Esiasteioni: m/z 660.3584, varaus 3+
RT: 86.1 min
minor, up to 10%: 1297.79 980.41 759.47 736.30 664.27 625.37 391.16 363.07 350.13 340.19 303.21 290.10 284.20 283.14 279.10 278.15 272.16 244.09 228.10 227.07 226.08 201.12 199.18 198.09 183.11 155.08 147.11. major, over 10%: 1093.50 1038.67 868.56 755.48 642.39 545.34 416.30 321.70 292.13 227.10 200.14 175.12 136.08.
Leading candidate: QDFYQASTGLILPEIKR (very strong, 99%)
Mods: none; Formula: C90H143N23O27; Calculated monoisotopic mass: 1978.0524 Da; Precursor error: +0.5 ppm; Precursor neutral mass: 1978.053 Da
Peak labels: 136.08 -> Y immonium, 175.12 -> y1, 200.14 -> y3-NH3²⁺, 226.08 -> b2-H2O, 227.07 -> b2-NH3, 227.10 -> PE internal, 244.09 -> b2, 272.16 -> TGL internal, 284.20 -> GLI internal, 292.13 -> YQ internal, 303.21 -> y2, 321.70 -> y5²⁺, 340.19 -> LPE internal, 391.16 -> b3, 416.30 -> y3, 545.34 -> y4, 625.37 -> y5-NH3, 642.39 -> y5, 664.27 -> b5-H2O, 755.48 -> y6, 868.56 -> y7, 980.41 -> b9-H2O, 1038.67 -> y9, 1093.50 -> b10-H2O, 1297.79 -> y12

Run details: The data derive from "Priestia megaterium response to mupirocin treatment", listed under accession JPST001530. The sample derives from Priestia megaterium NBRC 15308 = ATCC 14581. The sample: strain: NBRC 15308 (ATCC 14581). The peptides result from digestion with trypsin. Measurements were performed with Q Exactive as the instrument.